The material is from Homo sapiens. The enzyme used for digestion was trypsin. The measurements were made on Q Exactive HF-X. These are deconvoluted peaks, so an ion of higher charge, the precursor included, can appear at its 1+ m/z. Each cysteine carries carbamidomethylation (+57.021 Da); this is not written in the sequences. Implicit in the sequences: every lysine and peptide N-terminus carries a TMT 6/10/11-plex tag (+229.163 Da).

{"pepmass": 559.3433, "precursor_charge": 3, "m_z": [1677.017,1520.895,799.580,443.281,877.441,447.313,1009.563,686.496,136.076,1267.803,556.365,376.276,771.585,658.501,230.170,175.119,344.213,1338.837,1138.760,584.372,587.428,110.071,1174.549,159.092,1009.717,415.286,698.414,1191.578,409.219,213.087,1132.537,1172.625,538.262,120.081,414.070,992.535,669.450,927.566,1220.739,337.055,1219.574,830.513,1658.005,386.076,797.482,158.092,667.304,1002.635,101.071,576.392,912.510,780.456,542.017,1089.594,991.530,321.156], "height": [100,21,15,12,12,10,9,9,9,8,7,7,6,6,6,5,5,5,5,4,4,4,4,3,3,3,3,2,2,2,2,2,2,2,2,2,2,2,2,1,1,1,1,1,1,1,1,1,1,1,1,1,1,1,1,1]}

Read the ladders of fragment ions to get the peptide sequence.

Taking the precursor at m/z 559.3433 with its charge of 3+, we get a neutral mass of 1675.008 Da.

y series, C-terminal residue first, counted from water plus a proton (19.018):
y1 175.119: +156.101 = R
y3 409.219: +234.100 = a gap that fits A + Y, or F + S, or H + P (order open)
y4 538.262: +129.043 = E
y5 667.304: +129.042 = E
y7 877.441: +210.137 = a gap that fits L/I + P (order open)
y9 1089.594: +212.153 = a gap that fits L/I + V (order open)
Last y -> MH+ (whole peptide): 586.42 = K(+229.16) with the terminal +229.16

b ladder, read from the N-terminal end, beginning with a proton (1.007):
b1 587.428: +586.421 = K(+229.16) with the terminal +229.16
b2 686.496: +99.068 = V
b3 799.580: +113.084 = L/I
b5 1009.717: +210.137 = a gap that fits L/I + P (order open)
b6 1138.760: +129.043 = E
b7 1267.803: +129.043 = E
b8 1338.837: +71.034 = A
From the last b ion to the whole peptide (MH+ - H2O): 319.17 = a gap that fits R + Y (order open)

Joining the ladders at b 1338.837 and y 175.119: 163.07 = Y

Combined: KVL[210.137]EEAYR. These steps give only the mass of each gap. L stands for leucine or isoleucine, which have the same mass.

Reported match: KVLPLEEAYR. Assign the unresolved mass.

The gap of 210.137 is PL, calculated 210.137.
The peptide's calculated mass is 1675.007 Da.

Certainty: 99%
Fragment ions: 175.12 -> y1, 409.22 -> y3, 538.26 -> y4, 667.30 -> y5, 877.44 -> y7, 1089.59 -> y9, 587.43 -> b1, 686.50 -> b2, 799.58 -> b3, 1009.72 -> b5, 1138.76 -> b6, 1267.80 -> b7, 1338.84 -> b8, 158.09 -> y1-17, 321.16 -> y2-17, 658.50 -> a2, 771.59 -> a3, 136.08 -> immonium Y, 230.17 -> whole tag